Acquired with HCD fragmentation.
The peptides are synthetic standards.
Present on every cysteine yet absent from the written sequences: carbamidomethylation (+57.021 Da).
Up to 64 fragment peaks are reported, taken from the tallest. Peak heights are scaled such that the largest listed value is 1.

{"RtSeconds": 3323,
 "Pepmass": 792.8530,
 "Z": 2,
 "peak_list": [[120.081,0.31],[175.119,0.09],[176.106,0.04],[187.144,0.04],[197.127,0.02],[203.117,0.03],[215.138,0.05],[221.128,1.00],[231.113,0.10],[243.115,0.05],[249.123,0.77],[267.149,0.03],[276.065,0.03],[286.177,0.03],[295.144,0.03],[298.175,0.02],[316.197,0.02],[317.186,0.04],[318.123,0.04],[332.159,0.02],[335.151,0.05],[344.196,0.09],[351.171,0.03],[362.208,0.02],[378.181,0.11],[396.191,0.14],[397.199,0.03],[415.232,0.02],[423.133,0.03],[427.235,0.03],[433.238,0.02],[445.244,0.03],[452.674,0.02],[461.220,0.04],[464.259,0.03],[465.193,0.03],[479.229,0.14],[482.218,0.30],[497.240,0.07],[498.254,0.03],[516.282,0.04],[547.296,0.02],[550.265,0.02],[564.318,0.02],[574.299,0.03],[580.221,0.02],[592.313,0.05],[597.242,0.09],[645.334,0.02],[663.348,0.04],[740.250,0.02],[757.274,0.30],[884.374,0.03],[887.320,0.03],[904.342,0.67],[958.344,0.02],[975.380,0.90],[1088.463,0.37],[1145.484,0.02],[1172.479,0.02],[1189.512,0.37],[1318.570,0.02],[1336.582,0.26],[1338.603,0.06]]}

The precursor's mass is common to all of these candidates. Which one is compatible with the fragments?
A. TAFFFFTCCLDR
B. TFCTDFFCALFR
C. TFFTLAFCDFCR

C; TFFTLAFCDFCR. Ion matches (b and y): 1 for A, 3 for B and 14 for C.

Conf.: 99%
Fragment annotation: y1 +R = 175.12, y2 +C = 335.15, y3 +F = 482.22, y4 +D = 597.24, y5 +C = 757.27, y6 +F = 904.34, y6(2+) = 452.67, y7 +A = 975.38, y8 +L = 1088.46, y9 +T = 1189.51, y10 +F = 1336.58, b2 +TF = 249.12, b3 +F = 396.19, b4 +T = 497.24, y2-NH3 = 318.12, y3-NH3 = 465.19, y4-NH3 = 580.22, y5-NH3 = 740.25, y6-NH3 = 887.32, y9-NH3 = 1172.48, y10-H2O = 1318.57, b2-H2O = 231.11, b3-H2O = 378.18, b4-H2O = 479.23, b5-H2O = 592.31, b6-H2O = 663.35, a2 = 221.13, int(TL-CO) = 187.14, int(TL-H2O) = 197.13, int(TL) = 215.14, int(FF-CO) = 267.15, int(CD) = 276.07, int(TLA) = 286.18, int(FF) = 295.14, int(FTL-H2O) = 344.20, int(FTL) = 362.21, int(FCD) = 423.13, F immonium = 120.08